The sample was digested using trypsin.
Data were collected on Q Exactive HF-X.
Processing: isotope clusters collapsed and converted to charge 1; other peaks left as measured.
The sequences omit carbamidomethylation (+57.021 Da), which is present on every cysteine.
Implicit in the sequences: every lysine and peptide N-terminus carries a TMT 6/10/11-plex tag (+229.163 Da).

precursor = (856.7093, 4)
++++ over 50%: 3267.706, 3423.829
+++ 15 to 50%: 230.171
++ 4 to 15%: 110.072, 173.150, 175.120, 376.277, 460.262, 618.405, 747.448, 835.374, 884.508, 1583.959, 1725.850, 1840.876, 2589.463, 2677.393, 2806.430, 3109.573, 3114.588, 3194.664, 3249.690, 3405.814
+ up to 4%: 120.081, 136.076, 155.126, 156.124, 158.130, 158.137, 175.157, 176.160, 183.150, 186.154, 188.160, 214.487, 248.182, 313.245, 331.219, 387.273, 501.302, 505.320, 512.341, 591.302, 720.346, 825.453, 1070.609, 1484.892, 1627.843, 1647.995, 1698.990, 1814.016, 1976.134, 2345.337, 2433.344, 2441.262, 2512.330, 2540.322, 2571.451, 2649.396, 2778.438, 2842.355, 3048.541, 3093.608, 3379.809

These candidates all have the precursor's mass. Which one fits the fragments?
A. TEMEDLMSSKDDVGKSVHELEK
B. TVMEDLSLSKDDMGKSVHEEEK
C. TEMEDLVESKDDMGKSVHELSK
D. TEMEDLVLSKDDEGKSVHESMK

A
Match counts for b and y ions: 25 for A, 5 for B, 9 for C and 9 for D.

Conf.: almost certain, 99%
What each peak is:
* 110.072 = imm H
* 230.171 = whole tag
* 331.219 = b1
* 376.277 = y1
* 460.262 = b2
* 505.320 = y2
* 591.302 = b3
* 618.405 = y3
* 720.346 = b4
* 747.448 = y4
* 835.374 = b5
* 884.508 = y5
* 1070.609 = y7
* 1484.892 = y9
* 1583.959 = y10
* 1698.990 = y11
* 1725.850 = b11
* 1814.016 = y12
* 1840.876 = b12
* 2345.337 = y15
* 2441.262 = b16
* 2512.330 = a17
* 2540.322 = b17
* 2571.451 = y17-H2O
* 2589.463 = y17
* 2649.396 = a18
* 2677.393 = b18
* 2778.438 = a19
* 2806.430 = b19
* 3048.541 = b21
* 3093.608 = y21
* 3423.829 = p